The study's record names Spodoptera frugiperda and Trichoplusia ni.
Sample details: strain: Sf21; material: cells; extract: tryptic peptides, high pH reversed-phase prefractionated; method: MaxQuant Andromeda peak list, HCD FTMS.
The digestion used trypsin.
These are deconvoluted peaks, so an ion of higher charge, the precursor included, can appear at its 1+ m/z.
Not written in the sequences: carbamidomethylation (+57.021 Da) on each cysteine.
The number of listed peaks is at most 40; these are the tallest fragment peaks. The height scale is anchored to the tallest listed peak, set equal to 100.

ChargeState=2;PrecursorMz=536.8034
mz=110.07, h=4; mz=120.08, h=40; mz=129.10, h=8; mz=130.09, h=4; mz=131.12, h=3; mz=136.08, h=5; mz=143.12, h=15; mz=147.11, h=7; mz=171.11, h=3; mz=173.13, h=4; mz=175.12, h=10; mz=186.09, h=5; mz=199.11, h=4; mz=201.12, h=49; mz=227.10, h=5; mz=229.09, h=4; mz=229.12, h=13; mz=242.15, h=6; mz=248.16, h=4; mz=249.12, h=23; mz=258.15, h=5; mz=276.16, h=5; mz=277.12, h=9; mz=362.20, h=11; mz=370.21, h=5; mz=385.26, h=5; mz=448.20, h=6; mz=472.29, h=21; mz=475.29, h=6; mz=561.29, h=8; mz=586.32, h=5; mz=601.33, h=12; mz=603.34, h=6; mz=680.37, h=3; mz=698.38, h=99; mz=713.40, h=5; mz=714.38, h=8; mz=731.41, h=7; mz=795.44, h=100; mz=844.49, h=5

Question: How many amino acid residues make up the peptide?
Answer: A total of 9 residues.

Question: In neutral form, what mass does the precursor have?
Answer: Using (m/z − 1.00728) × 2, the mass is 1071.592 Da.

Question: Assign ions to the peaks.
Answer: [(147.11, "y1"), (248.16, "y2"), (362.20, "y3"), (475.29, "y4"), (603.34, "y5"), (731.41, "y6"), (844.49, "y7"), (229.12, "b2"), (129.10, "y1-H2O"), (130.09, "y1-NH3"), (586.32, "y5-NH3"), (713.40, "y6-H2O"), (714.38, "y6-NH3"), (201.12, "a2"), (370.21, "int. IQQ")]

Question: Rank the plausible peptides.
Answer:
  DIIQQINTK [firm]

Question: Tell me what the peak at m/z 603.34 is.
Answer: The peak at m/z 603.34 is y5: the last 5 residues (QINTK), charge 1+.

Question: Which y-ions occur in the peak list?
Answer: y1, y2, y3, y4, y5, y6 and y7.

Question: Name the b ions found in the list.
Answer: b2.